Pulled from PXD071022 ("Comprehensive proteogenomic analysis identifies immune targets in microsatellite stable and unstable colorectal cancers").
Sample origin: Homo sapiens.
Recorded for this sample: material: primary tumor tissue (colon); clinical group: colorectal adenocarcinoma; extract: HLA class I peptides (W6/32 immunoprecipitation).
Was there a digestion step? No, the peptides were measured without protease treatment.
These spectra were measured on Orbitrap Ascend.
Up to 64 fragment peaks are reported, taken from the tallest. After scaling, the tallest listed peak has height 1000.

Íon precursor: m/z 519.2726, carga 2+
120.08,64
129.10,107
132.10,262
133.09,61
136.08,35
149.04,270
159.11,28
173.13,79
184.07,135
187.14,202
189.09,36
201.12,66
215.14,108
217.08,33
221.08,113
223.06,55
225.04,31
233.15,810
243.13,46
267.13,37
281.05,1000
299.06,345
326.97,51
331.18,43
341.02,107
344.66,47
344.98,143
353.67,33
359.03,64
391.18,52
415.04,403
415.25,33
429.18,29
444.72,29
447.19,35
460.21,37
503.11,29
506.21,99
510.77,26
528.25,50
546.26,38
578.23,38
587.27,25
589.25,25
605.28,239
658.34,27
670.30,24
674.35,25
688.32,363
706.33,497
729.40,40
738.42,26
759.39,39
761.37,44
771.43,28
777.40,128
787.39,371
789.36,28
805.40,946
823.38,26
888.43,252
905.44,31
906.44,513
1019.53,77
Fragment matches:
- 132.10: y1 +I
- 233.15: y2 +T
- 391.18: b3 +KMM
- 506.21: b4 +D
- 605.28: b5 +V
- 706.33: b6 +T
- 353.67: b6++
- 805.40: b7 +V
- 906.44: b8 +T
- 215.14: y2-H2O
- 415.25: y4-H2O
- 587.27: b5-H2O
- 688.32: b6-H2O
- 344.66: b6-H2O++
- 787.39: b7-H2O
- 888.43: b8-H2O
- 444.72: b8-H2O++
- 777.40: a7
- 173.13: int(VT-CO)
- 201.12: int(VT)
- 447.19: int(MDVT)
Peptide matches:
- KMMDVTVTI - 0.99
Chemical formula: C44H80N10O14S2 | Theoretical neutral mass: 1036.5297 Da | Error: +0.9 ppm | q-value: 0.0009 | Residues whose order the peaks leave open: K1-M3